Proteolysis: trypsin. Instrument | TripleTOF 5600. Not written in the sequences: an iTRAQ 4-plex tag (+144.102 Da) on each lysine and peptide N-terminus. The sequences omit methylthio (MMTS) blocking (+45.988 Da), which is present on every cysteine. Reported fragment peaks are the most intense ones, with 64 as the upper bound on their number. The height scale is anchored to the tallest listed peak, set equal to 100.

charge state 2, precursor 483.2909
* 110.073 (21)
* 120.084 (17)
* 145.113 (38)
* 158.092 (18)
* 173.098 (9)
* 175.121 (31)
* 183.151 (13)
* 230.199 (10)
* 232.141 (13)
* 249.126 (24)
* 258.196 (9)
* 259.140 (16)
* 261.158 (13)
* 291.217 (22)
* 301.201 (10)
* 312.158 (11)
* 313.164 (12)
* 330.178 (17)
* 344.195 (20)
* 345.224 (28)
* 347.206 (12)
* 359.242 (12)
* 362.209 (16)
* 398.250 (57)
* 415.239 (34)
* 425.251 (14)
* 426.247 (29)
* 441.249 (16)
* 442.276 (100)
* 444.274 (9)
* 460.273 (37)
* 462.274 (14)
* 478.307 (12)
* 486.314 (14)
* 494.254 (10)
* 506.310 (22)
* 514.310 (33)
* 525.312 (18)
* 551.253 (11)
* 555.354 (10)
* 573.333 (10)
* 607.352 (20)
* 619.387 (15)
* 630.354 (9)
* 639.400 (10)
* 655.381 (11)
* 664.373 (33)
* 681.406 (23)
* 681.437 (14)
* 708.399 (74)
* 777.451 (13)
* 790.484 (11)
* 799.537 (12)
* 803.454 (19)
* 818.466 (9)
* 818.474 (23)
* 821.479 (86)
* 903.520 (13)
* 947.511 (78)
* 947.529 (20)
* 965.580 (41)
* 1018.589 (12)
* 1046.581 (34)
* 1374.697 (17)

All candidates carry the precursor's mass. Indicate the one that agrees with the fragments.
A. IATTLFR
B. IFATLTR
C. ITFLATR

Chosen: C (ITFLATR). Count the b and y ions that match: 3 for A, 3 for B and 8 for C.

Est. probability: 99%
Fragment ions: y1 = 175.121, y3 = 347.206, y5 = 607.352, y6 = 708.399, b1 = 258.196, b2 = 359.242, b3 = 506.310, b4 = 619.387, y1-NH3 = 158.092, y2-NH3 = 259.140, y3-NH3 = 330.178, y4-H2O = 442.276, a1 = 230.199, a3 = 478.307, int. TFL-H2O = 344.195, int. TFL = 362.209